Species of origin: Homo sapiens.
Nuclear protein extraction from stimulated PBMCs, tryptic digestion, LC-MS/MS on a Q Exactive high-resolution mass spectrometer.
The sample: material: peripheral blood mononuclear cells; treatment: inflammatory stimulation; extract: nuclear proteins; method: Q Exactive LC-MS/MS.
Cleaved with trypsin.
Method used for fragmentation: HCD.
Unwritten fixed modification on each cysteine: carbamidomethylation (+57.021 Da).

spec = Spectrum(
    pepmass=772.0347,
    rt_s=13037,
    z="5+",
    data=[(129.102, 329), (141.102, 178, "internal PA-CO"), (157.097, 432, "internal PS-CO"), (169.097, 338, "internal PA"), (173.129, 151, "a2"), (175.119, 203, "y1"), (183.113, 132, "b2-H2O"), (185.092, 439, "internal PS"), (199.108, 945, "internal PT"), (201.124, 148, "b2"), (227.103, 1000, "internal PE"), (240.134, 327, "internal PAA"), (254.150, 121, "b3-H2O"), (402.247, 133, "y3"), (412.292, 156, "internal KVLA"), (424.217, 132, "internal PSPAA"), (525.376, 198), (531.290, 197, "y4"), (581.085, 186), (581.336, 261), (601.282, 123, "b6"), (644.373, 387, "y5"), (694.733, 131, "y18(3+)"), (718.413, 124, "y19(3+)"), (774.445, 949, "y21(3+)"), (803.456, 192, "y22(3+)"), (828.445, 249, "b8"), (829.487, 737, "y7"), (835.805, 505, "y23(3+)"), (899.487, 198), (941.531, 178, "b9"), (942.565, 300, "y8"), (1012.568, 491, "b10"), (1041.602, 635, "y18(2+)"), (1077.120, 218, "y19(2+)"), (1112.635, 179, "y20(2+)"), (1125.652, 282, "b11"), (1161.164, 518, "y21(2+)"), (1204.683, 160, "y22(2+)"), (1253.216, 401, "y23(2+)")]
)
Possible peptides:
  LSAEAEKVLALPEPSPAAPTLRSELELTLGKLEQVR, very strong
Modifications: none; Theoretical neutral mass: 3855.1357 Da; Explained intensity: 91%; Backbone bonds with an ion: 18 of 35; From protein: Plectin (PLEC, Q15149); Position in protein: 1180-1215; Protein's organism: Homo sapiens; Observed mass: 3855.137 Da